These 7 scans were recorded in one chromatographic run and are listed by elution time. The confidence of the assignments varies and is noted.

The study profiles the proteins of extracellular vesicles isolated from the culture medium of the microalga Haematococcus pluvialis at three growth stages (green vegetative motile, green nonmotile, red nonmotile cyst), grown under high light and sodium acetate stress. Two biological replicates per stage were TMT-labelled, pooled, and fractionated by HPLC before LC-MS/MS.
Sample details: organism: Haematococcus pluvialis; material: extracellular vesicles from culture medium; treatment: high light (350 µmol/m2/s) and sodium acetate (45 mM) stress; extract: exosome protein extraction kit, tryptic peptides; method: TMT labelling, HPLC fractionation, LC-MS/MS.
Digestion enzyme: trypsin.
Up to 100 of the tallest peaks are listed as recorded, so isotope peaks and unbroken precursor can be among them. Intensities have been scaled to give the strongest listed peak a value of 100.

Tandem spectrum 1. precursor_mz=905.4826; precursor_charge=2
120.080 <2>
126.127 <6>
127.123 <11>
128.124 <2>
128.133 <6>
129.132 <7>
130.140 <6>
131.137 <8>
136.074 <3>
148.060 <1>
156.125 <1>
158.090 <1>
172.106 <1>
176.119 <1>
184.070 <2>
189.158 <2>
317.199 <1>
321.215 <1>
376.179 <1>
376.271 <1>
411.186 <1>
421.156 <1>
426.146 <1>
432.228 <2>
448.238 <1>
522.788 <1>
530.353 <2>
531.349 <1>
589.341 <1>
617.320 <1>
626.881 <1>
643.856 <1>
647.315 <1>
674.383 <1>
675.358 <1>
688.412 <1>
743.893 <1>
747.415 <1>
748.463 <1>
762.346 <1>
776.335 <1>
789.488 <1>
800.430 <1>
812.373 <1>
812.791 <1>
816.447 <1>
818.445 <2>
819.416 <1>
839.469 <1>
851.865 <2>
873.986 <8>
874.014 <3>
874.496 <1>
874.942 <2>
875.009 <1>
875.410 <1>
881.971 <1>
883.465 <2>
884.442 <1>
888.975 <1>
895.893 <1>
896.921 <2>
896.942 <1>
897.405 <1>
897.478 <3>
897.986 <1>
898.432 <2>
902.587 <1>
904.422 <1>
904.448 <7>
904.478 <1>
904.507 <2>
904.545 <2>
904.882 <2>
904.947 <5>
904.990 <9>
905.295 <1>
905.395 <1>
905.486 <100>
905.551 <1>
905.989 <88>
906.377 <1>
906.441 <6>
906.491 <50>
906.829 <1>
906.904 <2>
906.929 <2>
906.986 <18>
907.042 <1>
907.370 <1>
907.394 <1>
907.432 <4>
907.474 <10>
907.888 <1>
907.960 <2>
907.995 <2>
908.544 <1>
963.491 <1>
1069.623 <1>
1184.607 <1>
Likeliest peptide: [TMT6plex]-SN[Deamidated]NTVYNVSAPGK[TMT6plex] (fair, 65%)
Peak identities: 376.271: y1; 530.353: y3; 688.412: y5; 317.199: b1; 432.228: b2; 647.315: b4; 905.486: precursor 2+; 136.074: imm. Y; 126.127: reporter ion; 127.123: reporter ion; 128.124: reporter ion; 128.133: reporter ion; 129.132: reporter ion; 130.140: reporter ion; 131.137: reporter ion; 905.989: precursor 2+ 13C; 906.491: precursor 2+ 13C2

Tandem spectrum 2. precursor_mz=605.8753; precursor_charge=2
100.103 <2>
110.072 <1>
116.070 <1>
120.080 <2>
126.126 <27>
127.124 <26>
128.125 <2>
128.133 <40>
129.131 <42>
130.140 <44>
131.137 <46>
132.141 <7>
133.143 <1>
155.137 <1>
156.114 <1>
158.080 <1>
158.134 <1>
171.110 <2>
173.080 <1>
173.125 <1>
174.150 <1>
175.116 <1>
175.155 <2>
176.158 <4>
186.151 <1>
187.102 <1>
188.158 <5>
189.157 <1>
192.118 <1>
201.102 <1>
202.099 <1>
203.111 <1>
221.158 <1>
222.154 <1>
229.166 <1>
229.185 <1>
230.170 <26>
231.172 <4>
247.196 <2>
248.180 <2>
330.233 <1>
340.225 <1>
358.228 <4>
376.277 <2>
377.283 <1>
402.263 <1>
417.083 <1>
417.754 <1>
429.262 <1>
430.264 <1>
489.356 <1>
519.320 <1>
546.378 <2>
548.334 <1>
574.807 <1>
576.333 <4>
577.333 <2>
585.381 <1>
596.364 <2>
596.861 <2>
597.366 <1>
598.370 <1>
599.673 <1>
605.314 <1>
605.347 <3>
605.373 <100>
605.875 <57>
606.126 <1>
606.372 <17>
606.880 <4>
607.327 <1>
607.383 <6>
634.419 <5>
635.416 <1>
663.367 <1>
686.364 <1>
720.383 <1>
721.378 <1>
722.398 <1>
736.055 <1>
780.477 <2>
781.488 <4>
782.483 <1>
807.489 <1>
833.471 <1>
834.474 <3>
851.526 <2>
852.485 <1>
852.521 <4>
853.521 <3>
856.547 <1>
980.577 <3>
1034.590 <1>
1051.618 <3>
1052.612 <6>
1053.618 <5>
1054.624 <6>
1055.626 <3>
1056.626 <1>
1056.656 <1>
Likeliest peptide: [TMT6plex]-QAFSGIK[TMT6plex] via the M+2 peak (firm, 98%)
Mods: a TMT 6/10/11-plex tag on the N-terminus and a TMT 6/10/11-plex tag on K7
Calculated monoisotopic mass: 1207.7331 Da
Bond coverage: 6 of 6
Peak identities: 376.277: y1; 489.356: y2; 546.378: y3; 780.477: y5; 851.526: y6; 358.228: b1; 429.262: b2; 576.333: b3; 663.367: b4; 720.383: b5; 833.471: b6; 834.474: y6-NH3; 417.754: y6-NH3 2+; 330.233: a1; 548.334: a3; 596.364: precursor-NH3 2+; 120.080: imm. F; 230.170: tag ion; 126.126: reporter ion; 127.124: reporter ion; 128.125: reporter ion; 128.133: reporter ion; 129.131: reporter ion; 130.140: reporter ion; 131.137: reporter ion; 132.141: reporter ion 13C; 133.143: reporter ion 13C2; 231.172: tag ion 13C; 377.283: y1 13C; 577.333: b3 13C; 596.861: precursor-NH3 2+ 13C; 597.366: precursor-NH3 2+ 13C2

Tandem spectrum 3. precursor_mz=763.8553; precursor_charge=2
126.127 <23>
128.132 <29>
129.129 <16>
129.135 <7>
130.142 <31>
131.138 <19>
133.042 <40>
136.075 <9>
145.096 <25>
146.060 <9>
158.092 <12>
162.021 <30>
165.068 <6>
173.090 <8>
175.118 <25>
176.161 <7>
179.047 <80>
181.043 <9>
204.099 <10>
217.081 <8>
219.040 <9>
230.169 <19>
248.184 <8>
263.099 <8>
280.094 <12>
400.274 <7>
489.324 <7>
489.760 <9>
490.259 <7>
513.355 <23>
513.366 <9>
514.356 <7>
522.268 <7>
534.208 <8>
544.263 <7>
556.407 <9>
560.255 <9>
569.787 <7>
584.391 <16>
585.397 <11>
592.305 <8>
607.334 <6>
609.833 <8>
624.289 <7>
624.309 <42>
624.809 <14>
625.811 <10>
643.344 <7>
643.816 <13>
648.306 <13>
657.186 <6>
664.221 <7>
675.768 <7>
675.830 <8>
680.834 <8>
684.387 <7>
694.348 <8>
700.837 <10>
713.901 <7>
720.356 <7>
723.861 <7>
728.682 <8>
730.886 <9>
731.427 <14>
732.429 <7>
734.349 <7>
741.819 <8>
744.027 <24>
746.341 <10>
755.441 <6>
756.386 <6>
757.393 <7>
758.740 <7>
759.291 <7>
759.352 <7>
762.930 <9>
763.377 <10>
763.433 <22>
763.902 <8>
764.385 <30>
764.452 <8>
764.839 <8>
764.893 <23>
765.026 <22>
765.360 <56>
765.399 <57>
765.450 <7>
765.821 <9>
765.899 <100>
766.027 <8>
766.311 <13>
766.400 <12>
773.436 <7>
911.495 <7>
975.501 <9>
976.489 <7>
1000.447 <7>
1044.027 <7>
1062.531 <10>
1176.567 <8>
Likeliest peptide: [TMT6plex]-GILAM[Oxidation]DESNATC[Carbamidomethyl] (firm, 99%)
Mods: a TMT 6/10/11-plex tag on the N-terminus, oxidation on M5 and carbamidomethylation on C12
Calculated monoisotopic mass: 1525.6955 Da
Mass error: +0.3 ppm
Bond coverage: 9 of 11
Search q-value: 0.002
Protein match: fructose-bisphosphate aldolase (HaLaN_32453, A0A6A0AJL3)
Cleavage: one end was not made by the enzyme
Peak identities: 179.047: y1; 280.094: y2; 400.274: b2; 513.355: b3; 584.391: b4; 731.427: b5; 975.501: b7; 1062.531: b8; 1176.567: b9; 664.221: y6-NH3; 911.495: b7-CH4SO; 133.042: imm. C(cam); 230.169: tag ion; 126.127: reporter ion; 128.132: reporter ion; 129.129: reporter ion; 129.135: reporter ion; 130.142: reporter ion; 131.138: reporter ion; 514.356: b3 13C; 585.397: b4 13C; 732.429: b5 13C

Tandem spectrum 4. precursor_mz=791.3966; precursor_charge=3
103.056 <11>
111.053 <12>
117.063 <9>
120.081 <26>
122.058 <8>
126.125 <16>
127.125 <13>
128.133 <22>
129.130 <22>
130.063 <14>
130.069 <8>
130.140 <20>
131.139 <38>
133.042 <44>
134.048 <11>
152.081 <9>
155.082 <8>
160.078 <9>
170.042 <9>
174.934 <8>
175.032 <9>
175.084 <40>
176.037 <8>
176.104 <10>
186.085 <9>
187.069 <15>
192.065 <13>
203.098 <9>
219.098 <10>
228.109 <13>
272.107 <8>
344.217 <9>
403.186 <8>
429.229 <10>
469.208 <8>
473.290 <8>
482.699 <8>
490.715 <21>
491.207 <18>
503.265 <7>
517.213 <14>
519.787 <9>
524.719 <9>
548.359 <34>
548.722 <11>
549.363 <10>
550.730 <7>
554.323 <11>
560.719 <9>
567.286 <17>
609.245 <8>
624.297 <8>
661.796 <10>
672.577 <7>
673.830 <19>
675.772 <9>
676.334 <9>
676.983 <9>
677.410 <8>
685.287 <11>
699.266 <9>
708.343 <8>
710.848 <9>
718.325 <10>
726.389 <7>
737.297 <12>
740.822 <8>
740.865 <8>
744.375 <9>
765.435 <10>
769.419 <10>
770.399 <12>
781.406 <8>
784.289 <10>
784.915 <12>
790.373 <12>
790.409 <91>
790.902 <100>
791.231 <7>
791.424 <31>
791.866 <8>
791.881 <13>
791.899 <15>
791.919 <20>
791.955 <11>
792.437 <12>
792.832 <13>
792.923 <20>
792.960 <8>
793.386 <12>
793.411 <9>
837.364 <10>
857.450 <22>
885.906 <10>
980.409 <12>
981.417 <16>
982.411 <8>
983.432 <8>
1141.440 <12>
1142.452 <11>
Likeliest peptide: [TMT6plex]-EQAADLFETEGSTSEATK[TMT6plex] (speculative, 30%)
Peak identities: 548.359: y3; 677.410: y4; 744.375: b5; 857.450: b6; 676.334: y11-NH3 2+; 120.081: imm. F; 126.125: reporter ion; 127.125: reporter ion; 128.133: reporter ion; 129.130: reporter ion; 130.140: reporter ion; 131.139: reporter ion; 549.363: y3 13C

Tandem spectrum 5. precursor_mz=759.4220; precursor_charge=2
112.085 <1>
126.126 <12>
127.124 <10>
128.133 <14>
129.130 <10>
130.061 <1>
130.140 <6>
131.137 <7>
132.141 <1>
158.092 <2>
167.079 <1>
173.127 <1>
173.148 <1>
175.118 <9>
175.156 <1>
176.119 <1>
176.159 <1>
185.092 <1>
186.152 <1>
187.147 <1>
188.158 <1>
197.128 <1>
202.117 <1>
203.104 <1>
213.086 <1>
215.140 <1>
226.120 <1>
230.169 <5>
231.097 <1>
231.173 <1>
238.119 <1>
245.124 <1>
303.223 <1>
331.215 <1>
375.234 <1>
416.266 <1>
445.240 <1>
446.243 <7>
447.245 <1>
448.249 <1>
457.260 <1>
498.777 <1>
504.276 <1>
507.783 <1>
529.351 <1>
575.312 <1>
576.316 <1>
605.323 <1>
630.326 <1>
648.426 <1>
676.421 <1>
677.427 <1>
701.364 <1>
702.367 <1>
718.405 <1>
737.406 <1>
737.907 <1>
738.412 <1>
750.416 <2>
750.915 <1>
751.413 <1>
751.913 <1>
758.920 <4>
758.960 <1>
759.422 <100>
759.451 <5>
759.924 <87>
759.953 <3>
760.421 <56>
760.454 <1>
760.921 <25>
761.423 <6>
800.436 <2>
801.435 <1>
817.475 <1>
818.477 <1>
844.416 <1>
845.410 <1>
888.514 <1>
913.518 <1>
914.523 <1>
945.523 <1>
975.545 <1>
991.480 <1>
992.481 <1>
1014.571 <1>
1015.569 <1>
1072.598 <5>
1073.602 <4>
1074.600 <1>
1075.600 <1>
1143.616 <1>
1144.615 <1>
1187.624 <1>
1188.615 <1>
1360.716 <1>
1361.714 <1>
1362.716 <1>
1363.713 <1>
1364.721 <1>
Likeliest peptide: [TMT6plex]-TDPSAVLTEISR (firm, 99%)
Mods: a TMT 6/10/11-plex tag on the N-terminus
Calculated monoisotopic mass: 1516.8300 Da
Mass error: -0.3 ppm
Bond coverage: 10 of 11
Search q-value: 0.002
Cleavage: one end was not made by the enzyme
Peak identities: 175.118: y1; 375.234: y3; 504.276: y4; 605.323: y5; 718.405: y6; 817.475: y7; 888.514: y8; 975.545: y9; 1072.598: y10; 1187.624: y11; 331.215: b1; 446.243: b2; 630.326: b4; 701.364: b5; 800.436: b6; 913.518: b7; 1014.571: b8; 1143.616: b9; 158.092: y1-NH3; 245.124: y2-NH3; 303.223: a1; 750.416: precursor-H2O 2+; 759.422: precursor 2+; 167.079: int PS-H2O; 185.092: int PS; 197.128: int LT-H2O; 203.104: int TE-CO; 213.086: int DP; 215.140: int LT; 231.097: int TE; 112.085: imm. R-NH3; 230.169: tag ion; 126.126: reporter ion; 127.124: reporter ion; 128.133: reporter ion; 129.130: reporter ion; 130.140: reporter ion; 131.137: reporter ion; 132.141: reporter ion 13C; 176.119: y1 13C; 231.173: tag ion 13C; 447.245: b2 13C; 448.249: b2 13C2; 702.367: b5 13C; 750.915: precursor-H2O 2+ 13C; 751.413: precursor-H2O 2+ 13C2; 751.913: precursor-H2O 2+ 13C3; 759.924: precursor 2+ 13C; 760.421: precursor 2+ 13C2; 760.921: precursor 2+ 13C3; 801.435: b6 13C; 914.523: b7 13C; 1015.569: b8 13C; 1073.602: y10 13C; 1074.600: y10 13C2; 1075.600: y10 13C3; 1144.615: b9 13C

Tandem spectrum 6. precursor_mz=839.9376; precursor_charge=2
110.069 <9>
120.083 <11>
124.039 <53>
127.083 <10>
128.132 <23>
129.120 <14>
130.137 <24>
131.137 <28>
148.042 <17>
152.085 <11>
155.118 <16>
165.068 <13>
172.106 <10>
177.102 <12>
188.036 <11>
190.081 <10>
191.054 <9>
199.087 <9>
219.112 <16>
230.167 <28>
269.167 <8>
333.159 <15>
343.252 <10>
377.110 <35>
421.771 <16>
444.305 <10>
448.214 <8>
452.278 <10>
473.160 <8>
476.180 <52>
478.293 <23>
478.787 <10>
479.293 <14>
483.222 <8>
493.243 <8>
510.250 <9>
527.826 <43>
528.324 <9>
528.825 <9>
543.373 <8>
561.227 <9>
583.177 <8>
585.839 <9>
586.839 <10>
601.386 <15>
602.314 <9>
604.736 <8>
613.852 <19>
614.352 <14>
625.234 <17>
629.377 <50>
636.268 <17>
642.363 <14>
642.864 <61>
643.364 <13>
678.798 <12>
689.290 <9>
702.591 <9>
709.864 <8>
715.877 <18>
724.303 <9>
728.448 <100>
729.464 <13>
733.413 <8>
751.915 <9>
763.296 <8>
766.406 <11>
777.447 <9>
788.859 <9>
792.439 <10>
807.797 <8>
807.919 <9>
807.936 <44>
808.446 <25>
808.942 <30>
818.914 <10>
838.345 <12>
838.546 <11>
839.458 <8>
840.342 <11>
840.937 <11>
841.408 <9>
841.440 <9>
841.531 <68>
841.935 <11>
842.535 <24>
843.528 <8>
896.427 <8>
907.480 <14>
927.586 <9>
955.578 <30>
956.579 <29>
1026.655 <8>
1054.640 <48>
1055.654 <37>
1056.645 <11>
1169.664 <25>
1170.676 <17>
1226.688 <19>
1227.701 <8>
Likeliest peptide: [TMT6plex]-ITGQVLNVDGGM[Oxidation]VM (firm, 98%)
Mods: a TMT 6/10/11-plex tag on the N-terminus and oxidation on M12
Calculated monoisotopic mass: 1677.8633 Da
Mass error: -1.6 ppm
Bond coverage: 8 of 13
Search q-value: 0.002
Cleavage: one end was not made by the enzyme
Peak identities: 625.234: y6; 724.303: y7; 343.252: b1; 444.305: b2; 629.377: b4; 728.448: b5; 955.578: b7; 1054.640: b8; 1169.664: b9; 1226.688: b10; 601.386: a4; 807.936: precursor-CH4SO 2+; 377.110: int DGGM[Oxidation]; 128.132: reporter ion; 130.137: reporter ion; 131.137: reporter ion; 956.579: b7 13C; 1170.676: b9 13C; 1227.701: b10 13C

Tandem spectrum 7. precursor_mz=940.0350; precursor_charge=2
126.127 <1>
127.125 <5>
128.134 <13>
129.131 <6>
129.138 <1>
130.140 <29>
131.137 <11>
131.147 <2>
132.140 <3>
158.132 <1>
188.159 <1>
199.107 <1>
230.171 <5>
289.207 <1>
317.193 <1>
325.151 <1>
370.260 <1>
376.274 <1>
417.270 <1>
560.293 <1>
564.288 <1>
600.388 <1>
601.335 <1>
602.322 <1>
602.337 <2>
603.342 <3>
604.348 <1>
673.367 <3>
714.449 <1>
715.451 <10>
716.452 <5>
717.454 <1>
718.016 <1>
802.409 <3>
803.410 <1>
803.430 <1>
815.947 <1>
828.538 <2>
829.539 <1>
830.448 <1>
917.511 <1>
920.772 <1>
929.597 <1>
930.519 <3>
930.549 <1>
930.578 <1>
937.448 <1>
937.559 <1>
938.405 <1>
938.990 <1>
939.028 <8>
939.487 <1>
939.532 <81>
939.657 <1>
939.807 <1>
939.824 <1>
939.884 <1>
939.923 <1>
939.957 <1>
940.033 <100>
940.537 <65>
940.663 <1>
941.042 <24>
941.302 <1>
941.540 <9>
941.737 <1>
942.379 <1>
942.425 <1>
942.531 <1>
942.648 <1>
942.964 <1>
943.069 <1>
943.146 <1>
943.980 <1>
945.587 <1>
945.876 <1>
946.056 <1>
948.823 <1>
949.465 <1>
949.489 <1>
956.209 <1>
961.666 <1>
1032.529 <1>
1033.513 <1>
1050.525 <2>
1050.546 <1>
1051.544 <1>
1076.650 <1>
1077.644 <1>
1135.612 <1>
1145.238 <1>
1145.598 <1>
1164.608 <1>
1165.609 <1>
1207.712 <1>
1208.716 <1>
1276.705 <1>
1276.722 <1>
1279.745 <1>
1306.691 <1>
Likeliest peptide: [TMT6plex]-SVADAEFTIPEIK[TMT6plex] via the M+1 peak (firm, 99%)
Mods: a TMT 6/10/11-plex tag on the N-terminus and a TMT 6/10/11-plex tag on K13
Calculated monoisotopic mass: 1877.0552 Da
Bond coverage: 7 of 12
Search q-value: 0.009
Protein match: Large ribosomal subunit protein bL9c (HaLaN_07021, A0A699YN27)
Peak identities: 376.274: y1; 715.451: y4; 828.538: y5; 929.597: y6; 1076.650: y7; 603.342: y8 2+; 1276.722: y9; 602.337: b4; 673.367: b5; 802.409: b6; 949.489: b7; 1050.525: b8; 600.388: y3-H2O; 1032.529: b8-H2O; 1145.598: b9-H2O; 289.207: a1; 930.519: precursor-H2O 2+; 939.532: precursor 2+; 230.171: tag ion; 126.127: reporter ion; 127.125: reporter ion; 128.134: reporter ion; 129.131: reporter ion; 129.138: reporter ion; 130.140: reporter ion; 131.137: reporter ion; 131.147: reporter ion; 132.140: reporter ion 13C; 716.452: y4 13C; 717.454: y4 13C2; 803.410: b6 13C; 829.539: y5 13C; 1077.644: y7 13C